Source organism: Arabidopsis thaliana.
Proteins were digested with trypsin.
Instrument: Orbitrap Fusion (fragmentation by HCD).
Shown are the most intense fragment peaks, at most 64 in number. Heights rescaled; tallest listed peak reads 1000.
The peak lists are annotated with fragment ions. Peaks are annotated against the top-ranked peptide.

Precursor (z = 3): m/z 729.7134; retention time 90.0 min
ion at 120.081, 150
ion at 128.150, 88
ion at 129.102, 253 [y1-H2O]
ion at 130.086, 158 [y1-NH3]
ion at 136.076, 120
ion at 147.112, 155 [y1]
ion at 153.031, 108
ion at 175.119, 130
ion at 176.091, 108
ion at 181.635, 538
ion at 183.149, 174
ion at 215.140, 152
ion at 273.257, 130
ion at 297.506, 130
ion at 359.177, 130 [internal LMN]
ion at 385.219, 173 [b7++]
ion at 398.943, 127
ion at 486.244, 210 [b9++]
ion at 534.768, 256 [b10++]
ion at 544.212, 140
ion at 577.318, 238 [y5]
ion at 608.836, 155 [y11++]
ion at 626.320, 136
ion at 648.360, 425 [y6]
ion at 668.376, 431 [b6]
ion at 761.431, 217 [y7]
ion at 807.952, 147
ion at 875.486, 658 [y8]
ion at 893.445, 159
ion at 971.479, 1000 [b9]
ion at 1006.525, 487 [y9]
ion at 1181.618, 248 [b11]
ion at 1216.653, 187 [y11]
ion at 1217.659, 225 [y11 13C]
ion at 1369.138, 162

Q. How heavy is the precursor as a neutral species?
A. The calculation (m/z − 1.00728) × 3 returns 2186.118 Da.

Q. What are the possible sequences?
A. IRETPATSDPLMNLATSEIK
Conf.: very strong, 99%
Not ruled out: none in contention

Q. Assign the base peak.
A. m/z 971.479 is due to b9, that is, the first 9 residues (IRETPATSD), charge 1+.

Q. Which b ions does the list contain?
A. b6, b7, b9, b10 and b11.